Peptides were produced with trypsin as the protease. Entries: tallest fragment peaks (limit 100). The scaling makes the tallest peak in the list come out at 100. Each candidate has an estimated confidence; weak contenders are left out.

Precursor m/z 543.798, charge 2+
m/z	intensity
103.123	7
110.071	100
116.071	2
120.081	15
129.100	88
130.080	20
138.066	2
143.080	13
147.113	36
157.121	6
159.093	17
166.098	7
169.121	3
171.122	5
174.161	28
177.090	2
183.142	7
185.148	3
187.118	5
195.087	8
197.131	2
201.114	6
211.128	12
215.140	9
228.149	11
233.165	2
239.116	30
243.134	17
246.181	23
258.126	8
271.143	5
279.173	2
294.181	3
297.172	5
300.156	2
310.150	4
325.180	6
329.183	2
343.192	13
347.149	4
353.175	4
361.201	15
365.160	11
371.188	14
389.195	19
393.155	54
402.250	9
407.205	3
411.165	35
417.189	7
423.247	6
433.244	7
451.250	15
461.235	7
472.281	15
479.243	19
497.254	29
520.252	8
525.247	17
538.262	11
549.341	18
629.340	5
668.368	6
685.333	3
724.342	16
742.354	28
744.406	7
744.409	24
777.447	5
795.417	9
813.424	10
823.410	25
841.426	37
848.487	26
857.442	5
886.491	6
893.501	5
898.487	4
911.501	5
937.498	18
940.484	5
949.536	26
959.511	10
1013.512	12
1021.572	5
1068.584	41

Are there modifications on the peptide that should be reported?
None to report.

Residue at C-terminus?
K, that is, lysine.

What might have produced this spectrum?
HTAIDFGVVK [0.99]

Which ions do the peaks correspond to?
{"147.113": "y1 +K", "246.181": "y2 +V", "549.341": "y5 +FGV", "777.447": "y7 +ID", "848.487": "y8 +A", "949.536": "y9 +T", "239.116": "b2 +HT", "310.150": "b3 +A", "538.262": "b5 +ID", "685.333": "b6 +F", "742.354": "b7 +G", "841.426": "b8 +V", "940.484": "b9 +V", "520.252": "b5-H2O", "724.342": "b7-H2O", "823.410": "b8-H2O", "813.424": "a8", "300.156": "AID internal", "110.071": "immonium H", "120.081": "immonium F"}

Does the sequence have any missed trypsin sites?
None.